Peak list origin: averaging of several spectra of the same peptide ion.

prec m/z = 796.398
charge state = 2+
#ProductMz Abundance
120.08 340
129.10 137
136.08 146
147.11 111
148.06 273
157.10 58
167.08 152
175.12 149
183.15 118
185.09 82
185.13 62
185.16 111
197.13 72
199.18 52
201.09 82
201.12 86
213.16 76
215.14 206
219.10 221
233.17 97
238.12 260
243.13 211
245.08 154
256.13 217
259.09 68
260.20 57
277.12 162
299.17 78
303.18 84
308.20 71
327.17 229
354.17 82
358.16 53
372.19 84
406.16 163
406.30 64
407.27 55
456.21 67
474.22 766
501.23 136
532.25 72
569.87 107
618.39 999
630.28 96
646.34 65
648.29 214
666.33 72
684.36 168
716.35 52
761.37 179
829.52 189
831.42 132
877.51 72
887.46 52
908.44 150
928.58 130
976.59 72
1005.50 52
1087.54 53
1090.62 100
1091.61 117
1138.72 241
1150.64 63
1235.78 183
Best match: EIFEELFPLPSAAE [high]
Formula: C75H110N14O24
Calculated monoisotopic mass: 1590.7817 Da
Backbone bonds with an ion: 8 of 13
Protein's organism: Escherichia coli
Order taken from the database: E1-I2, F3-E5, P10-A12
Interpreted peaks:
120.08,F immonium
148.06,y1
201.09,y2-H2O
215.14,a2
219.10,y2
238.12,internal PSA-H2O
243.13,b2
256.13,internal PSA
308.20,internal PLP
327.17,internal PSAA
406.16,internal FEE
456.21,y5-H2O
474.22,y5
501.23,b4-H2O
630.28,b5-H2O
648.29,b5
684.36,y7
761.37,b6
831.42,y8
908.44,b7
1005.50,b8

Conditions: Sampled organism(s): Escherichia coli. These are HCD spectra.